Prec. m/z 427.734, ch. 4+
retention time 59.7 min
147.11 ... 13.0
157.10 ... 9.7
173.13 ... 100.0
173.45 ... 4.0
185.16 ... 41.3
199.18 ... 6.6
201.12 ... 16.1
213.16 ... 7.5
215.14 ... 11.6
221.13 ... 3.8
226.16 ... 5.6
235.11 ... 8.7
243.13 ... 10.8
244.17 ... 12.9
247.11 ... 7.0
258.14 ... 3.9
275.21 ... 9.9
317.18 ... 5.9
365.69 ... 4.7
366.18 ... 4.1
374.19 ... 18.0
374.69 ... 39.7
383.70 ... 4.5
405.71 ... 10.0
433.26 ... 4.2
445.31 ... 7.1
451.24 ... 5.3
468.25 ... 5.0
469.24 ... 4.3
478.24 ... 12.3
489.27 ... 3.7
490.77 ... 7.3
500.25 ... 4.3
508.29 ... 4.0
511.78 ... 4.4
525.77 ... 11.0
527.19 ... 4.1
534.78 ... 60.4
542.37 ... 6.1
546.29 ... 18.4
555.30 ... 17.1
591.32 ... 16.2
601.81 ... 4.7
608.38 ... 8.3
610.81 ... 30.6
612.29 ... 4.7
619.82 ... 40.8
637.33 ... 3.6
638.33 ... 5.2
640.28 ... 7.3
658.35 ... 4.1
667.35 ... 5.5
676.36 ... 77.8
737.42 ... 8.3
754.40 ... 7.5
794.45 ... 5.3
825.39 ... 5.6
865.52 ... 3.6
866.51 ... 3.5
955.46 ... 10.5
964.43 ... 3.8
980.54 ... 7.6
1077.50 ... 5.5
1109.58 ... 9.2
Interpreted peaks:
| m/z | ion |
|---|---|
| 147.11 | y1 +K |
| 275.21 | y2 +K |
| 445.31 | y4 +GI |
| 608.38 | y5 +Y |
| 737.42 | y6 +E |
| 865.52 | y7 +K |
| 433.26 | y7++ |
| 980.54 | y8 +D |
| 490.77 | y8++ |
| 1109.58 | y9 +E |
| 555.30 | y9++ |
| 619.82 | y10++ +E |
| 676.36 | y11++ +I |
| 451.24 | y11+++ |
| 754.40 | y13++ +GV |
| 201.12 | b2 +TV |
| 258.14 | b3 +G |
| 546.29 | y9-H2O++ |
| 610.81 | y10-H2O++ |
| 667.35 | y11-H2O++ |
| 825.39 | b8-H2O |
| 173.13 | a2 |
| 157.10 | int. VG |
| 185.16 | int. VI-CO |
| 213.16 | int. VI |
| 215.14 | int. IE-CO |
| 243.13 | int. IE |
ID: TVGVIEEDKEYGIKK (99%)
Modified residues: none | Monoisotopic mass: 1706.9091 Da | Matched intensity: 60% | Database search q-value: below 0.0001 | Residues whose order the peaks leave open: T1-V2, G12-I13

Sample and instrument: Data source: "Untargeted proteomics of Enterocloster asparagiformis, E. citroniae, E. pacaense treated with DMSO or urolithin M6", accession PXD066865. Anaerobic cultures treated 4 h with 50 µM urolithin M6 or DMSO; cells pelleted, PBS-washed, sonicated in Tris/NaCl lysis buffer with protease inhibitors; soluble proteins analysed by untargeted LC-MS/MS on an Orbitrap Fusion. Sample conditions: material: cell lysate; treatment: vehicle (DMSO); time: 4 h. Digestion was done with trypsin. Spectra from Orbitrap Fusion.